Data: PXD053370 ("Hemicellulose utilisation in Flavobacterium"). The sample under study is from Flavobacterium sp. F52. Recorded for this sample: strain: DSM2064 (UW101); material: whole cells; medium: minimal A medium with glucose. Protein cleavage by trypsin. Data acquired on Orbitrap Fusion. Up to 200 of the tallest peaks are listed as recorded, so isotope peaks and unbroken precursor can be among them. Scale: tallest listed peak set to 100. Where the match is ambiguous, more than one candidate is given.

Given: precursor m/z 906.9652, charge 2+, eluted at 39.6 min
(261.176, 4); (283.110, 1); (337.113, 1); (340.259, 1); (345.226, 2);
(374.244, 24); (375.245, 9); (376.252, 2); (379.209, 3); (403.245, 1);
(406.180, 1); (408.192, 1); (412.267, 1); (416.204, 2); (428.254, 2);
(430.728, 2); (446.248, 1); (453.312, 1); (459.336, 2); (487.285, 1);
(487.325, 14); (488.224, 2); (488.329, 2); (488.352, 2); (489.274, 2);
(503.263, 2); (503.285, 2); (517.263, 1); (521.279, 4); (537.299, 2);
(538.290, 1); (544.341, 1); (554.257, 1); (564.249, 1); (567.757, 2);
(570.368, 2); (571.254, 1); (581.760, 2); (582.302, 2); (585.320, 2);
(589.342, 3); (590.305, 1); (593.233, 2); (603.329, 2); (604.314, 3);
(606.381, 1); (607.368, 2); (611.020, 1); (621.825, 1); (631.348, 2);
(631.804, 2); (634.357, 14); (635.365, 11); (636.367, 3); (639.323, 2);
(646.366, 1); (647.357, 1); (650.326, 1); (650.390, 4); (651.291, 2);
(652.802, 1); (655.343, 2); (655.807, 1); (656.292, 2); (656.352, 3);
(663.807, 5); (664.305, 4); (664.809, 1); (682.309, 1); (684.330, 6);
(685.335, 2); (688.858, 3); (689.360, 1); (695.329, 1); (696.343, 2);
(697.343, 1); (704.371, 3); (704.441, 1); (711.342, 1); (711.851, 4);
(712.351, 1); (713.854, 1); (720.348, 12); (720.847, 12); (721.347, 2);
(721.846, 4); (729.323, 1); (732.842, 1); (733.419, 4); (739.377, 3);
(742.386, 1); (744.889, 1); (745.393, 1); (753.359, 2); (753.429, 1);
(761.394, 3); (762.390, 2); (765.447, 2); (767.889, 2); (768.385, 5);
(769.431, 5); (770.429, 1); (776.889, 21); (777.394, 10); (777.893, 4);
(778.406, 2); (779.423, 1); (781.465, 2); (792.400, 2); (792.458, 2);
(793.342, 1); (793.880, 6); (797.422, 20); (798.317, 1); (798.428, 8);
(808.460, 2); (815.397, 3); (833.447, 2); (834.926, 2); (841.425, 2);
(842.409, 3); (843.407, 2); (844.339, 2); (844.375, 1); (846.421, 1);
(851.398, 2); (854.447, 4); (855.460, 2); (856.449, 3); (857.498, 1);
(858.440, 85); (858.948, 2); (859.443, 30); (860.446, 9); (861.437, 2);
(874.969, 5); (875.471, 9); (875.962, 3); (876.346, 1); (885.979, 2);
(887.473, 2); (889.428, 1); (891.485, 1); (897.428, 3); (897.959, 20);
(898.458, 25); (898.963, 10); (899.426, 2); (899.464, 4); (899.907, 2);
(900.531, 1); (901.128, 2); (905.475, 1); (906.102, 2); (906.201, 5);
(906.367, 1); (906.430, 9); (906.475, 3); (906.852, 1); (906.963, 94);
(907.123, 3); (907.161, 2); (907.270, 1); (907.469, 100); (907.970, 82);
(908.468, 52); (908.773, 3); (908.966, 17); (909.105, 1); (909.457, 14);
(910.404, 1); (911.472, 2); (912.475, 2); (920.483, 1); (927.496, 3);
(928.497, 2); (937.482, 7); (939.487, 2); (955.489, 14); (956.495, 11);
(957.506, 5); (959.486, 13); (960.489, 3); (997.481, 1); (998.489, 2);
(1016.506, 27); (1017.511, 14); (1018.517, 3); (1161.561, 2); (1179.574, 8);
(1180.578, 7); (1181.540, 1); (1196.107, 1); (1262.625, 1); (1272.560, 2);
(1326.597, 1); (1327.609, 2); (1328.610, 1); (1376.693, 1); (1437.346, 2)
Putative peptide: FLLLM(+15.99)YGTPGTNSGAVR
Probability correct: 0.99
Precursor error: -4.5 ppm
Share of listed intensity explained: 56%
Bond coverage: 13 of 16
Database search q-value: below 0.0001
Ions assigned: 340.259 (int(LLL)), 345.226 (y3), 374.244 (b3), 375.245 (b3 iso1), 376.252 (b3 iso2), 487.325 (b4), 488.329 (b4 iso1), 489.274 (y5), 603.329 (y6), 631.804 (y13-64^2+), 634.357 (b5), 635.365 (b5 iso1), 636.367 (b5 iso2), 663.807 (y13^2+), 664.305 (y13^2+ iso1), 664.809 (y13^2+ iso2), 704.371 (y7), 711.342 (y14-18^2+), 720.348 (y14^2+), 720.847 (y14^2+ iso1), 721.347 (y14^2+ iso2), 721.846 (y14^2+ iso3), 744.889 (y15-64^2+), 745.393 (y15-64^2+ iso1), 761.394 (y8), 767.889 (y15-18^2+), 768.385 (y15-17^2+), 769.431 (a6), 770.429 (a6 iso1), 776.889 (y15^2+), 777.394 (y15^2+ iso1), 777.893 (y15^2+ iso2), 779.423 (b6-18), 797.422 (b6), 798.428 (b6 iso1), 833.447 (y16^2+), 841.425 (y9-17), 854.447 (b7), 858.440 (y9), 859.443 (y9 iso1), 860.446 (y9 iso2), 874.969 (precursor-64^2+), 875.471 (precursor-64^2+ iso1), 897.959 (precursor-18^2+), 898.458 (precursor-17^2+), 898.963 (precursor-17^2+ iso1), 899.464 (precursor-17^2+ iso2), 906.963 (precursor^2+), 927.496 (a8), 928.497 (a8 iso1), 937.482 (b8-18), 955.489 (b8), 956.495 (b8 iso1), 957.506 (b8 iso2), 959.486 (y10), 960.489 (y10 iso1), 998.489 (y11-18), 1016.506 (y11), 1017.511 (y11 iso1), 1018.517 (y11 iso2), 1161.561 (y12-18), 1179.574 (y12), 1180.578 (y12 iso1), 1326.597 (y13), 1327.609 (y13 iso1), 1328.610 (y13 iso2)